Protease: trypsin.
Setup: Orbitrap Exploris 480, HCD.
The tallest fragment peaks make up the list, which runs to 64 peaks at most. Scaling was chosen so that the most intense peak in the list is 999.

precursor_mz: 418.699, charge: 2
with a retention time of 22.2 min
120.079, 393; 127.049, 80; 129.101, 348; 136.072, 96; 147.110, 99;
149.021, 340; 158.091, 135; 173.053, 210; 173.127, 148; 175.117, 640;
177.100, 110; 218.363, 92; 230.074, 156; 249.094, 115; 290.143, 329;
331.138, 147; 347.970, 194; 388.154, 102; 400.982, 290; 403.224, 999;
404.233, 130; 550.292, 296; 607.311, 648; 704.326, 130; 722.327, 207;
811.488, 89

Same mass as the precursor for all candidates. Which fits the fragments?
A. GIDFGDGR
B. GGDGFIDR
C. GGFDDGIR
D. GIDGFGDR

Answer: B
Totals of matched b and y ions: 1 for A, 6 for B, 1 for C and 2 for D.

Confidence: secure
Peaks accounted for: 175.12 y1 +R, 290.14 y2 +D, 403.22 y3 +I, 550.29 y4 +F, 607.31 y5 +G, 230.07 b3 +GGD, 158.09 y1-NH3, 704.33 y6-H2O, 173.05 int. GD, 120.08 imm. F